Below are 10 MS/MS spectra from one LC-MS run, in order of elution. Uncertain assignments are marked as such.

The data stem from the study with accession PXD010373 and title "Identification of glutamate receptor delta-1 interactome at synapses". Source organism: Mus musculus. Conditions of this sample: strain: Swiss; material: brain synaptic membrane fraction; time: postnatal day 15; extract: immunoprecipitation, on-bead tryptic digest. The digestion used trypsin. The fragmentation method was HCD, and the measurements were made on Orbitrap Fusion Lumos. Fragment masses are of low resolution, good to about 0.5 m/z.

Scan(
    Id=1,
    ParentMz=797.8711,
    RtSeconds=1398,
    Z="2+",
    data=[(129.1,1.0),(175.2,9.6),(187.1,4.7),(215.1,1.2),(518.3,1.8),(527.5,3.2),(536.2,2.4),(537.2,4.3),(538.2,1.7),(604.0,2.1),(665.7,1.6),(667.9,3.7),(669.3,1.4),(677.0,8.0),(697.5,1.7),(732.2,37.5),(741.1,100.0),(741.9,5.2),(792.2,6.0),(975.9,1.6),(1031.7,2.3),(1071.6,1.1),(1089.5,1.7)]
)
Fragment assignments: 175.2 -> y1 +R, 1089.5 -> b9, 536.2 -> b9-H2O^2+, 732.2 -> y6 or b6
Proposed peptide: MTHYQAMLLDTDR
Match probability: 0.45
Lower-ranked matches: MTHYQAMLIDTDR, probability 0.45
Mass alone cannot separate the I and L versions.

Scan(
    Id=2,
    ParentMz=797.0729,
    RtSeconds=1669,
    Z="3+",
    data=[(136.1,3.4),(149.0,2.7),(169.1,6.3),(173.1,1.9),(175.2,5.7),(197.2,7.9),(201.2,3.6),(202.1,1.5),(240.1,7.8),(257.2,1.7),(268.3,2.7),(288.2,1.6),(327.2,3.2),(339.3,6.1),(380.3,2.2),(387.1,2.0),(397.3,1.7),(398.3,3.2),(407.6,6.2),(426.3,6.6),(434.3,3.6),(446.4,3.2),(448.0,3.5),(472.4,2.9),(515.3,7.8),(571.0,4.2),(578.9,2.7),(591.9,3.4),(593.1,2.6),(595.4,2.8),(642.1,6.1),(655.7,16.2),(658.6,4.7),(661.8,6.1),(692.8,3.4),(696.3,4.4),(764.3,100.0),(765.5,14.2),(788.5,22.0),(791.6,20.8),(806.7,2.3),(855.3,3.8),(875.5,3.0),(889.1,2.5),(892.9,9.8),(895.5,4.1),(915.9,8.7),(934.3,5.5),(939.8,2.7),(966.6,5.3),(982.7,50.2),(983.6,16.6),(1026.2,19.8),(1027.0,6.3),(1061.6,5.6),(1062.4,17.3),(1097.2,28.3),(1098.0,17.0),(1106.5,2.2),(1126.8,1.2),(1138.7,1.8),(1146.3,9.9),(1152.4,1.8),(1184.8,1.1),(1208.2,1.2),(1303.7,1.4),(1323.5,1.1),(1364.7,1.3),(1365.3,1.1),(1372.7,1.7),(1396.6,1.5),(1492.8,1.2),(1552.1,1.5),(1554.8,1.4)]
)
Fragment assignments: 175.2 -> y1 +R, 855.3 -> y15^2+, 934.3 -> y17^2+ +SA, 982.7 -> y18^2+ +P, 655.7 -> y18^3+, 1026.2 -> y19^2+ +S, 1061.6 -> y20^2+ +A, 1097.2 -> y21^2+ +A, 764.3 -> y22^3+ +P, 197.2 -> b2 +VP, 268.3 -> b3 +A, 339.3 -> b4 +A, 426.3 -> b5 +S, 1364.7 -> b15, 169.1 -> a2, 240.1 -> a3, 791.6 -> p-H2O^3+
Proposed peptide: VPAASPSAHSISASTPDRTHFPR
Match probability: 0.99
Lower-ranked matches: -
Modified residues: none
Calculated mass: 2388.1935 Da
Mass error: +1.4 ppm
Source protein: Serine/threonine-protein kinase MARK1 (Mark1, C9K101)
Protein positions: 585-607
Order not fixed by the main ion series: S7-A8, H9-T15, P16-P22

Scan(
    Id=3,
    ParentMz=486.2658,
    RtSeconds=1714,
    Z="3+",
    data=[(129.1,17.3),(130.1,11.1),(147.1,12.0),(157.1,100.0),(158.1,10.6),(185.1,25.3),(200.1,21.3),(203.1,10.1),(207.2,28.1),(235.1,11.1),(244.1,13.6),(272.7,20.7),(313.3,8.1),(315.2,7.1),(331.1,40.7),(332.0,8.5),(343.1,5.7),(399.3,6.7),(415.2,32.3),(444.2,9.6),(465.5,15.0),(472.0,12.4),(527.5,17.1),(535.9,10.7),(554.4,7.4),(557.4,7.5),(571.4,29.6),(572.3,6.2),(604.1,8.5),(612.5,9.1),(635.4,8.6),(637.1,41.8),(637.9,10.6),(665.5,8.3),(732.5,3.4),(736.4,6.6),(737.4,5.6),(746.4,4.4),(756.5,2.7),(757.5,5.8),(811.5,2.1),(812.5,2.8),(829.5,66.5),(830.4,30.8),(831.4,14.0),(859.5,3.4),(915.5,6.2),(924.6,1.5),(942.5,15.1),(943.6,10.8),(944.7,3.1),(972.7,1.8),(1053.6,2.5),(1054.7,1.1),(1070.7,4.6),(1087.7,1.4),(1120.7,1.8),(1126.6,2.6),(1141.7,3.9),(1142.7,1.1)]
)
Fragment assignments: 147.1 -> y1 +K, 604.1 -> y5, 732.5 -> y6 +Q, 829.5 -> y7 +P, 415.2 -> y7^2+, 942.5 -> y8 +L, 472.0 -> y8^2+, 1070.7 -> y9 +Q, 535.9 -> y9^2+, 1141.7 -> y10 +A, 571.4 -> y10^2+, 637.1 -> y11^2+ +M, 185.1 -> b2 +AI, 129.1 -> y1-H2O, 200.1 -> y2-H2O, 811.5 -> y7-H2O, 812.5 -> y7-NH3, 157.1 -> a2, 830.4 -> y7 13C, 943.6 -> y8 13C, 1142.7 -> y10 13C
Proposed peptide: AIMAQLPQEEKAK
Match probability: 0.99
Lower-ranked matches: -
Modified residues: none
Calculated mass: 1455.7755 Da
Mass error: +0.0 ppm
Source protein: Catenin alpha-2 (Ctnna2, Q61301)
Protein positions: 670-682
Order not fixed by the main ion series: A1-I2, E9-A12

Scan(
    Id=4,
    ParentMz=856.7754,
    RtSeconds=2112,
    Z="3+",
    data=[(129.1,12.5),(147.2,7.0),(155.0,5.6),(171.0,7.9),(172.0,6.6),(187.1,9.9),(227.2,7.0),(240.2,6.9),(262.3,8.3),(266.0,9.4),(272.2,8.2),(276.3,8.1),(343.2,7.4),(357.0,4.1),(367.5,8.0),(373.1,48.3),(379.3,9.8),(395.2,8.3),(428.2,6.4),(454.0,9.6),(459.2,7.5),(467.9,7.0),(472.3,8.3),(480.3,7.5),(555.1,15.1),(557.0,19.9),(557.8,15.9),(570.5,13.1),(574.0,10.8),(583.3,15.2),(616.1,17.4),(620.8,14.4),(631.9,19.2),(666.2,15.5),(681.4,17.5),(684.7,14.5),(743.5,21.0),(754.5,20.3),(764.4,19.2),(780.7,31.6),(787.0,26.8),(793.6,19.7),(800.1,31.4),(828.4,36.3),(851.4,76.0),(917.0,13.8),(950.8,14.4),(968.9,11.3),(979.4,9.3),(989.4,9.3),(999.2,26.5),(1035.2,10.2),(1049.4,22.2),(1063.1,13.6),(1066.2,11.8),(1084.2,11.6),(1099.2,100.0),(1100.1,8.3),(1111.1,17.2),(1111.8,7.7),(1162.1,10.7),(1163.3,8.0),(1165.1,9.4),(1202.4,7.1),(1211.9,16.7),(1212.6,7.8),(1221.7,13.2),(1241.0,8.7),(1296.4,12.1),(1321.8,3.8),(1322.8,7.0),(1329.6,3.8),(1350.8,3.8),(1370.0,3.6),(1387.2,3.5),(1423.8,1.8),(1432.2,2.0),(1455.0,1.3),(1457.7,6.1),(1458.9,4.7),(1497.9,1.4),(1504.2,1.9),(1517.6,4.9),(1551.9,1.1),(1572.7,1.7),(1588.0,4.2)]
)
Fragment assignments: 147.2 -> y1 +K, 276.3 -> y2 +E, 373.1 -> y3 +P, 472.3 -> y4 +V, 1111.8 -> y10, 620.8 -> y11^2+ +E, 1455.0 -> y13 +LT, 1099.2 -> y19^2+, 1457.7 -> b12, 1572.7 -> b13 +D, 787.0 -> b13^2+, 1049.4 -> b18^2+, 583.3 -> y5-H2O, 240.2 -> b2-NH3, 754.5 -> b6-NH3, 129.1 -> y1-H2O or b2^2+, 1211.9 -> b21^2+ or y21-H2O^2+, 1458.9 -> b12 13C
Proposed peptide: KQDNRETIELTEDGKPLEVPEK
Match probability: 0.90
Lower-ranked matches: -
Modified residues: none
Calculated mass: 2567.3079 Da
Mass error: -1.4 ppm
Source protein: Vesicular glutamate transporter 2 (Slc17a6, Q8BLE7)
Protein positions: 34-55
Order not fixed by the main ion series: K1-D3, N4-E9, L10-T11, G14-E18

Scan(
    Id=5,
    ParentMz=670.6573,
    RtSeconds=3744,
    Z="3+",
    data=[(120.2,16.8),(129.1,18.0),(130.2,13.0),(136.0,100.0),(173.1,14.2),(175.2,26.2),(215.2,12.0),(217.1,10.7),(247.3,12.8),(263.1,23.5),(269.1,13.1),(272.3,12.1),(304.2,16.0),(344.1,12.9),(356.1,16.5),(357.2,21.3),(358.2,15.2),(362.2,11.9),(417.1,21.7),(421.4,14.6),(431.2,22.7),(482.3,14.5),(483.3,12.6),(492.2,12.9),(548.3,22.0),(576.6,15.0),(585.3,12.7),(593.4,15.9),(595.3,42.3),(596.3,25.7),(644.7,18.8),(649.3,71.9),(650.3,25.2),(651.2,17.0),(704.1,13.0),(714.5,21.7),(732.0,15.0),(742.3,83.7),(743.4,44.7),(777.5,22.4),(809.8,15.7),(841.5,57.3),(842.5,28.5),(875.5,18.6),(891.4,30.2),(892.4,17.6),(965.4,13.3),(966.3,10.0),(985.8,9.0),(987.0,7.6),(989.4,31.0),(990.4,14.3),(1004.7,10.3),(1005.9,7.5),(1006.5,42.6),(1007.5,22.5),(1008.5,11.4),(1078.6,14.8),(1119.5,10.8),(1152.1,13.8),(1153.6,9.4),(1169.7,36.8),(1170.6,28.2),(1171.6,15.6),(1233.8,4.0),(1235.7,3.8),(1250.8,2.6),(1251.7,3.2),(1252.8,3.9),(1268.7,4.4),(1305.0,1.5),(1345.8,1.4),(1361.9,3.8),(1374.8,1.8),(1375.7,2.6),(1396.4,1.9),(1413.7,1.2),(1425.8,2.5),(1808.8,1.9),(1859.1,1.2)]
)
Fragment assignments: 175.2 -> y1 +R, 304.2 -> y2 +E, 417.1 -> y3 +L, 548.3 -> y4 +M, 649.3 -> y5 +T, 777.5 -> y6 +Q, 891.4 -> y7 +N, 1006.5 -> y8 +D, 1169.7 -> y9 +Y, 585.3 -> y9^2+, 1268.7 -> y10 +V, 269.1 -> b2 +MH, 482.3 -> b5 +GGV, 595.3 -> b6 +L, 742.3 -> b7 +F, 841.5 -> b8 +V, 421.4 -> b8^2+, 1004.7 -> b9 +Y, 1119.5 -> b10 +D, 1233.8 -> b11 +N, 1361.9 -> b12 +Q, 732.0 -> b13^2+ +T, 989.4 -> y8-NH3, 1250.8 -> y10-H2O, 1251.7 -> y10-NH3, 120.2 -> imm. F, 136.0 -> imm. Y, 650.3 -> y5 13C, 743.4 -> b7 13C, 842.5 -> b8 13C, 892.4 -> y7 13C, 990.4 -> y8-NH3 13C, 1005.9 -> b9 13C, 1007.5 -> y8 13C, 1170.6 -> y9 13C
Proposed peptide: MHGGVLFVYDNQTMLER
Match probability: 0.99
Lower-ranked matches: -
Modified residues: none
Calculated mass: 2008.9499 Da
Mass error: +0.1 ppm
Source protein: AMP deaminase 3 (Ampd3, O08739)
Protein positions: 223-239
Order not fixed by the main ion series: M1-H2, G3-V5

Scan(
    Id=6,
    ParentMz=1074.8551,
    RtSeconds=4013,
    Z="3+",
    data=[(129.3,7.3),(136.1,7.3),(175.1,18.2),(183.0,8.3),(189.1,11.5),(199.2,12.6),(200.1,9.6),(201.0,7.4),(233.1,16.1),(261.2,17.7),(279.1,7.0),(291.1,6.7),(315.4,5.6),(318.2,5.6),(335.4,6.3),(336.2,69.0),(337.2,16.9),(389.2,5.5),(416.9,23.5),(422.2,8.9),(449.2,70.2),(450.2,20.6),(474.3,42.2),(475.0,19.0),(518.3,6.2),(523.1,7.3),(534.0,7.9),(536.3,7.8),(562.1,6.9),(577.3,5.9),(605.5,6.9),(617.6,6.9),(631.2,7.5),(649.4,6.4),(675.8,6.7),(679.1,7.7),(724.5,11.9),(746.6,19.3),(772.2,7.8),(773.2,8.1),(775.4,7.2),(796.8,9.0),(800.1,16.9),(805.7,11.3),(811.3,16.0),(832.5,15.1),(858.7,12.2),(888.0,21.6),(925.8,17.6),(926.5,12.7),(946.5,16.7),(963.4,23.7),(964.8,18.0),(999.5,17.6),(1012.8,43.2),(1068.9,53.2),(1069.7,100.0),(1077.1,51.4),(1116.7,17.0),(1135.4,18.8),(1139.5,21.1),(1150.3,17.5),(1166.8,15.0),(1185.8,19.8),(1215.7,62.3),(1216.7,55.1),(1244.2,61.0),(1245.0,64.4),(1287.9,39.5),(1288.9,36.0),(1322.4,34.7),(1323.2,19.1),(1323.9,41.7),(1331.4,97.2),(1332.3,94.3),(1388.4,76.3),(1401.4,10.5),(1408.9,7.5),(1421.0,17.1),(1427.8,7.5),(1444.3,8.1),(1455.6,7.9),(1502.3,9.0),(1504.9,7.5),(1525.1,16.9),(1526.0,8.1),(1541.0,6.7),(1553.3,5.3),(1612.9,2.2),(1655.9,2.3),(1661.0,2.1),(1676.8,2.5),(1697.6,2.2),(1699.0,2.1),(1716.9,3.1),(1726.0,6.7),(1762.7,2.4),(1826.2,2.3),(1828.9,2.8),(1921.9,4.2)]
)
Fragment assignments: 175.1 -> y1 +R, 474.3 -> y3 +WI, 832.5 -> y6 +RTT, 416.9 -> y6^2+, 724.5 -> y12^2+, 1166.8 -> y19^2+, 1215.7 -> y20^2+ +P, 1244.2 -> y21^2+ +G, 1287.9 -> y22^2+ +S, 1331.4 -> y23^2+ +S, 888.0 -> y23^3+, 925.8 -> y24^3+ +I, 1444.3 -> y25^2+ +L, 963.4 -> y25^3+, 189.1 -> b2 +GM, 336.2 -> b3 +F, 449.2 -> b4 +L, 649.4 -> b6 +IS, 1116.7 -> b11, 1525.1 -> b27^2+, 318.2 -> b3-H2O, 631.2 -> b6-H2O, 775.4 -> b8-H2O, 1828.9 -> b17-H2O, 1068.9 -> p-H2O^3+, 136.1 -> imm. Y, 450.2 -> b4 13C
Proposed peptide: GMFLISSGPPEMYEVHAASRDDRTTWIR
Match probability: 0.90
Lower-ranked matches: -
Modified residues: none
Calculated mass: 3221.5386 Da
Mass error: +1.5 ppm
Source protein: Rho guanine nucleotide exchange factor 2 (Arhgef2, Q60875)
Protein positions: 538-565
Order not fixed by the main ion series: G1-M2, P10-E11, M12-H16, A17-D22, R23-T25, W26-I27

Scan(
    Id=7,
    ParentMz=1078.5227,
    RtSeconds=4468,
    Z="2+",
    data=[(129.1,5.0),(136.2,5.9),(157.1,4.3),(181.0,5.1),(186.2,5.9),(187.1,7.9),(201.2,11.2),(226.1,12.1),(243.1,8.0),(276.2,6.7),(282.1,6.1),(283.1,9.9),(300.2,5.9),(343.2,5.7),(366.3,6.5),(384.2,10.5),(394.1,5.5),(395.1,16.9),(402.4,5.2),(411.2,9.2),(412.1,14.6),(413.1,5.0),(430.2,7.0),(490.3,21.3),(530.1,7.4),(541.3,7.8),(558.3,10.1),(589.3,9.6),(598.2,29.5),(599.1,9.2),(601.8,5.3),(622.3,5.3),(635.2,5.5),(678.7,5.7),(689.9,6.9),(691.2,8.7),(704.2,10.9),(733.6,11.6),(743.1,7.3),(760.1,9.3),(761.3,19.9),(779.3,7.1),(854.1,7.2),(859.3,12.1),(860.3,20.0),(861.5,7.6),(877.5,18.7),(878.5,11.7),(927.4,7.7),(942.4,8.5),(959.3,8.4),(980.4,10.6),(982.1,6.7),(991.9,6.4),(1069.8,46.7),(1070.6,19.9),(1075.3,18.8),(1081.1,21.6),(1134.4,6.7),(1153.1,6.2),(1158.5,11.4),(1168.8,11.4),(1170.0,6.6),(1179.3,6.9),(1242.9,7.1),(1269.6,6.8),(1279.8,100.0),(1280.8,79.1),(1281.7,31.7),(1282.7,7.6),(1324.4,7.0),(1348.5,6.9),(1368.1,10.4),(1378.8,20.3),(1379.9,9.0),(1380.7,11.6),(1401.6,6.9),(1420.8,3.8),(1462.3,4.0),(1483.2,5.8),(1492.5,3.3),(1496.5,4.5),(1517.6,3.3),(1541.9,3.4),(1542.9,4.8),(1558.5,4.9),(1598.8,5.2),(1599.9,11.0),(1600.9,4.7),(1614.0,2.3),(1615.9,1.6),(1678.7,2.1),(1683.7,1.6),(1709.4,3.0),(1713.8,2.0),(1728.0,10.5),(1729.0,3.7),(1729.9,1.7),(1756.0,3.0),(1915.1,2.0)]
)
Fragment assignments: 276.2 -> y2 +EK, 490.3 -> y4 +TL, 589.3 -> y5 +V, 704.2 -> y6 +D, 980.4 -> y8 +YI, 1279.8 -> y11 +PTT, 1378.8 -> y12 +V, 689.9 -> y12^2+, 1541.9 -> y13 +Y, 1598.8 -> y14 +G, 1728.0 -> y15 +E, 243.1 -> b2 +QN, 300.2 -> b3 +G, 558.3 -> b5 +EE, 877.5 -> b8 +GYV, 1075.3 -> b10 +PT, 129.1 -> y1-H2O, 226.1 -> b2-NH3, 282.1 -> b3-H2O, 283.1 -> b3-NH3, 411.2 -> b4-H2O, 412.1 -> b4-NH3, 598.2 -> b6-NH3, 760.1 -> b7-H2O, 761.3 -> b7-NH3, 859.3 -> b8-H2O, 860.3 -> b8-NH3, 1158.5 -> b11-H2O, 530.1 -> a5, 1069.8 -> p-H2O^2+, 136.2 -> imm. Y, 413.1 -> b4-NH3 13C, 599.1 -> b6-NH3 13C, 861.5 -> b8-NH3 13C, 878.5 -> b8 13C, 1280.8 -> y11 13C, 1379.9 -> y12 13C, 1729.0 -> y15 13C
Proposed peptide: QNGEEGYVPTTYIDVTLEK
Match probability: 0.99
Lower-ranked matches: -
Modified residues: none
Calculated mass: 2155.0321 Da
Mass error: -0.6 ppm
Source protein: Formin-binding protein 1-like (Fnbp1l, Q8K012)
Protein positions: 582-600
Order not fixed by the main ion series: Q1-N2, P9-T10, Y12-I13, T16-L17, E18-K19

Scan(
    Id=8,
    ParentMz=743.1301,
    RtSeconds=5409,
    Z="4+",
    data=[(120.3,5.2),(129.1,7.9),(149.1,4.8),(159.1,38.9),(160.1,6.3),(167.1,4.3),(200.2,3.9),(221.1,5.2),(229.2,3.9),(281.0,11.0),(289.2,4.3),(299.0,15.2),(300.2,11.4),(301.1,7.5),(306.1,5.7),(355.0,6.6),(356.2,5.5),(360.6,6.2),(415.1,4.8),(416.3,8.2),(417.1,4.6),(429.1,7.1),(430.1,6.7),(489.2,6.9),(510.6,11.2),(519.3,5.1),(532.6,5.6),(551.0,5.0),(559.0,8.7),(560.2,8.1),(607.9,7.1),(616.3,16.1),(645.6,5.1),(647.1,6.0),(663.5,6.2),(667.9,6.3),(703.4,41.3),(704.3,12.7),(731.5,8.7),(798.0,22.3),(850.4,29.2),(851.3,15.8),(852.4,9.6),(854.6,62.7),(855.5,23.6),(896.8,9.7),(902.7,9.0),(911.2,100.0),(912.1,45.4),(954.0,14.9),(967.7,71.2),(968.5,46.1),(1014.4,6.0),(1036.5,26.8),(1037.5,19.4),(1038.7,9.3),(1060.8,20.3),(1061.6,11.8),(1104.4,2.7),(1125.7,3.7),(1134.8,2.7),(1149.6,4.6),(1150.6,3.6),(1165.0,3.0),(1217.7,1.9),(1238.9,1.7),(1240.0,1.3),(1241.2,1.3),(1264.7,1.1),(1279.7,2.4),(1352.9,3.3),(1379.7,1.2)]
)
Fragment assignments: 559.0 -> y5, 616.3 -> y6 +G, 703.4 -> y7 +S, 850.4 -> y8 +F, 1036.5 -> y9 +W, 1149.6 -> y10 +I, 200.2 -> b3^2+ +KRN, 798.0 -> b14^2+, 854.6 -> b15^2+ +L, 911.2 -> b16^2+ +L, 967.7 -> b17^2+ +I, 1060.8 -> b18^2+ +W, 129.1 -> y1-H2O, 731.5 -> b13-H2O^2+, 120.3 -> imm. F, 159.1 -> imm. W, 704.3 -> y7 13C, 851.3 -> y8 13C, 1037.5 -> y9 13C, 1150.6 -> y10 13C
Proposed peptide: KRNETSVIDHIGEDLLIWFSGPGEEK
Match probability: 0.90
Lower-ranked matches: -
Modified residues: none
Calculated mass: 2968.4931 Da
Mass error: -0.6 ppm
Source protein: Rho guanine nucleotide exchange factor 12 (Arhgef12, Q8R4H2)
Protein positions: 854-879
Order not fixed by the main ion series: K1-N3, E4-D14, P22-K26

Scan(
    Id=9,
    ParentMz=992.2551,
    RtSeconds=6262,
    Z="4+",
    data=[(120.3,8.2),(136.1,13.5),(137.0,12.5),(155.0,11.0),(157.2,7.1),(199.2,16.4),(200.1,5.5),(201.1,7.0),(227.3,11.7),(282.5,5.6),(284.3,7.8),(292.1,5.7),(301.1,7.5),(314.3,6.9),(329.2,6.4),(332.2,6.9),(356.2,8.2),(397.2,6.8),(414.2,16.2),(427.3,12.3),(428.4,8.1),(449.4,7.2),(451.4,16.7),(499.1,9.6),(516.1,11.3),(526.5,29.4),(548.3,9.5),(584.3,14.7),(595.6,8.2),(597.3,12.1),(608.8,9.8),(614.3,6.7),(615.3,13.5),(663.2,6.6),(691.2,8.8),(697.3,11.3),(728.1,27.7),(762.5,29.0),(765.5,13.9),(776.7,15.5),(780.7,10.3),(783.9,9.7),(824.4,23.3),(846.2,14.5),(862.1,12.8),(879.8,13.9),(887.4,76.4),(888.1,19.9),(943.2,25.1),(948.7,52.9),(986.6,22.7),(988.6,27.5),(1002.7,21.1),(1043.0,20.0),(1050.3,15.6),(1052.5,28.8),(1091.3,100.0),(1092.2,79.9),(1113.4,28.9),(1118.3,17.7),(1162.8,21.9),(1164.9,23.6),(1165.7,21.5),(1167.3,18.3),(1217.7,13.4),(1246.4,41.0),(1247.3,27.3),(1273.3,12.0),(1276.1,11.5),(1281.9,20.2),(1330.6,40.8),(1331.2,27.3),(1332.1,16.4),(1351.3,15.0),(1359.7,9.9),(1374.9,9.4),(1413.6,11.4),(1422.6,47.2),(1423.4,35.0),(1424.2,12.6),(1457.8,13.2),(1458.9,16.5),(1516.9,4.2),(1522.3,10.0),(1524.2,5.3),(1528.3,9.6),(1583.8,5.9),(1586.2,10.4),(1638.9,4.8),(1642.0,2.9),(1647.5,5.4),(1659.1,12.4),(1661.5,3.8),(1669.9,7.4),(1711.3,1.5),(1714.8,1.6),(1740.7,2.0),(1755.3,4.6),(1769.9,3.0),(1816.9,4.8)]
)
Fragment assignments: 397.2 -> y3 +HLK, 1043.0 -> y17^2+, 1091.3 -> y18^2+ +P, 1164.9 -> y19^2+ +F, 1246.4 -> y20^2+ +Y, 1281.9 -> y21^2+ +A, 1330.6 -> y22^2+ +P, 887.4 -> y22^3+, 1422.6 -> y24^2+ +PS, 948.7 -> y24^3+, 227.3 -> b2 +IL, 356.2 -> b3 +E, 427.3 -> b4 +A, 292.1 -> b6^2+ +VG, 824.4 -> b8 +LQ, 1052.5 -> b10 +DI, 1638.9 -> b16, 199.2 -> a2 or y3^2+, 1457.8 -> y25^2+ or b15-H2O, 120.3 -> imm. F, 136.1 -> imm. Y
Proposed peptide: ILEAVGLQDIAPSPAYFPNFEDSTLFGREYIDHLK
Match probability: 0.90
Lower-ranked matches: -
Modified residues: none
Calculated mass: 3964.9887 Da
Mass error: +0.6 ppm
Source protein: SURP and G-patch domain-containing protein 2 (Sugp2, Q8CH09)
Protein positions: 488-522
Order not fixed by the main ion series: V5-G6, L7-Q8, D9-I10, P12-S13, N19-D32, H33-K35

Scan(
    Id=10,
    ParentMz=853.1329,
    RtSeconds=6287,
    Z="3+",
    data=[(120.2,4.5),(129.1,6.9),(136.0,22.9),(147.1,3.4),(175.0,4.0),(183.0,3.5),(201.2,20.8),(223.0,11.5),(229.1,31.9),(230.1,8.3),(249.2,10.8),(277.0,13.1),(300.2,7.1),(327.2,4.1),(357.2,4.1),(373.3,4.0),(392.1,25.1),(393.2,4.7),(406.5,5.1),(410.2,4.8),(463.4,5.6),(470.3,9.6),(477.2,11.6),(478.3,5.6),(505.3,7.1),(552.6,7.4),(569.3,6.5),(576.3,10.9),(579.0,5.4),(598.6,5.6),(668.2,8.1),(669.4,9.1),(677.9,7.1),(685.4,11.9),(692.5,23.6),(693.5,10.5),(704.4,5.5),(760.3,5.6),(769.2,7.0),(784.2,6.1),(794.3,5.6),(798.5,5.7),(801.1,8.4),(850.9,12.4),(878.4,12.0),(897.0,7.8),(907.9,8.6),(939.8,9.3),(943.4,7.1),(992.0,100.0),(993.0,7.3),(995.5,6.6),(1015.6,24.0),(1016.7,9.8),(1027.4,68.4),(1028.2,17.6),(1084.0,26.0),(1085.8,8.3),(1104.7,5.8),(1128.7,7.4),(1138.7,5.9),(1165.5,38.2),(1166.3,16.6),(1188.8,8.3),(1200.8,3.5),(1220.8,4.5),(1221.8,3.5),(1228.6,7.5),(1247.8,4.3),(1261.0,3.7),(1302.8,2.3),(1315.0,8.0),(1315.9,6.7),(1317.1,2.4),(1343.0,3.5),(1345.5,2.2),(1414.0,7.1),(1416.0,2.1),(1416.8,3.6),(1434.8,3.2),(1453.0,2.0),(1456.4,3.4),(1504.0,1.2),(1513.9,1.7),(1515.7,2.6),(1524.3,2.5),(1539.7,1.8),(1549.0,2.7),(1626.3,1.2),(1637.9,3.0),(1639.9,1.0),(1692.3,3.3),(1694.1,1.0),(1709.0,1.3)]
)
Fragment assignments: 175.0 -> y1 +R, 692.5 -> y6, 878.4 -> y8 +SV, 1015.6 -> y9 +H, 1128.7 -> y10 +L, 992.0 -> y16^2+, 685.4 -> y17^3+ +A, 1084.0 -> y18^2+ +I, 1165.5 -> y19^2+ +Y, 229.1 -> b2 +VE, 392.1 -> b3 +Y, 505.3 -> b4 +I, 576.3 -> b5 +A, 327.2 -> y3-H2O, 1220.8 -> y20-H2O^2+, 201.2 -> a2, 477.2 -> a4, 1027.4 -> y17^2+ or b8-H2O, 136.0 -> imm. Y, 393.2 -> b3 13C, 693.5 -> y6 13C, 1016.7 -> y9 13C
Proposed peptide: VEYIAPWWVVWLHSVPHLGLR
Match probability: 0.99
Lower-ranked matches: -
Modified residues: none
Calculated mass: 2556.3794 Da
Mass error: -1.0 ppm
Source protein: Protein tweety homolog 2 (Ttyh2, Q3TH73)
Protein positions: 6-26
Order not fixed by the main ion series: V1-E2, P6-W11, S14-V15, P16-L20